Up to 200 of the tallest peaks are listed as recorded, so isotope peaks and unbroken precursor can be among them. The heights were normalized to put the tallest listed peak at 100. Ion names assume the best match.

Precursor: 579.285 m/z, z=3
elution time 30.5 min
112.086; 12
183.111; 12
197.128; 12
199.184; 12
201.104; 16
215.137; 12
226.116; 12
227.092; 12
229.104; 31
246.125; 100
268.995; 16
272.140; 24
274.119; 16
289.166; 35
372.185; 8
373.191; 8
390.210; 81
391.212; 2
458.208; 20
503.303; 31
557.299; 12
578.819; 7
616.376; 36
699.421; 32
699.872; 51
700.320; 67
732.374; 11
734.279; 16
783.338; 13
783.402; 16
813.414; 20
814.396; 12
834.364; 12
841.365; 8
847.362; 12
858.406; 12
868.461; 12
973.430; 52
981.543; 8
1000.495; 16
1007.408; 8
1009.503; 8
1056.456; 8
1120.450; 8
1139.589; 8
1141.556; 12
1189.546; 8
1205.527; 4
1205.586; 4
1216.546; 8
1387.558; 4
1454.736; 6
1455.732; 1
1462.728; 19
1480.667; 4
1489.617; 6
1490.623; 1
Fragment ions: {"112.086": "imm. R-NH3", "197.128": "int IT-H2O", "215.137": "int IT", "246.125": "a2", "272.140": "y3-NH3", "274.119": "b2", "289.166": "y3", "390.210": "y4", "391.212": "y4 13C", "503.303": "y5", "616.376": "y6", "858.406": "b7", "973.430": "b8", "1216.546": "b10-NH3", "1462.728": "y13"}
Proposed peptide: C[Carbamidomethyl]ILERGEDM[Oxidation]LITGGR
P(correct): 0.99
Explained intensity: 45%
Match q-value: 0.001
Source protein: Aldehyde oxidase 1 (AOX1, P80456)
Taxon: Oryctolagus cuniculus

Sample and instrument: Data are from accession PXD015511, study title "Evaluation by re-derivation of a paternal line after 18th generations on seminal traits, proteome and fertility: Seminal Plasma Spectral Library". Sampled organism(s): Oryctolagus cuniculus. Sample details: strain: paternal line R; material: seminal plasma; extract: 1D SDS-PAGE gel slices, in-gel trypsin digest. enzyme=trypsin. MS instrument: TripleTOF 5600.